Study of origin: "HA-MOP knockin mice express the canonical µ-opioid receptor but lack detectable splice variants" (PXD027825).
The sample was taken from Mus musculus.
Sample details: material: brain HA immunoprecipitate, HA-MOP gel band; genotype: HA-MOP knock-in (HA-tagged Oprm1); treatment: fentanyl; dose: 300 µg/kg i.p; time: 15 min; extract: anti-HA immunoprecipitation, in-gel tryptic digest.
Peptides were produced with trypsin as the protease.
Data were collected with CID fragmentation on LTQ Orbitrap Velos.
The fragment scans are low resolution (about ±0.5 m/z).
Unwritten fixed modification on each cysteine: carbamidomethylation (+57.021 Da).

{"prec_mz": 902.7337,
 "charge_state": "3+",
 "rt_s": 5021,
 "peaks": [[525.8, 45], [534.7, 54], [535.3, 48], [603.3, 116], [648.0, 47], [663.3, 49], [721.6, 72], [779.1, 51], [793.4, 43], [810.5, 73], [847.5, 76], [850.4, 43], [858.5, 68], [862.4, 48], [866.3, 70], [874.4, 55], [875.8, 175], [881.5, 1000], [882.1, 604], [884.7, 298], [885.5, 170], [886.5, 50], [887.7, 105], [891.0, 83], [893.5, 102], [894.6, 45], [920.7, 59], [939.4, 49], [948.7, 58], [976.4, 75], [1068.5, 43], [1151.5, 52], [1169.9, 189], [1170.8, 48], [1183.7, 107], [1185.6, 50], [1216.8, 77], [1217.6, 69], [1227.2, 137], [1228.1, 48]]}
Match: RPDYAPM(ox)ESSDEEDEEFQFIKK [0.99]
Calculated mass: 2705.1803 Da
Mass error: -0.4 ppm
Cleavages seen: 12 of 21
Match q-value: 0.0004
Organism: Mus musculus
Order taken from the database: R1-P2, Y4-A5, P6-M7, F17-Q18, F19-K22
Marked peaks:
535.3 → y4
603.3 → b5
721.6 → y11++
779.1 → y12++
810.5 → y6
847.5 → b7
884.7 → b15++
976.4 → b8
1068.5 → y8
1169.9 → y19++
1183.7 → y9
1227.2 → y20++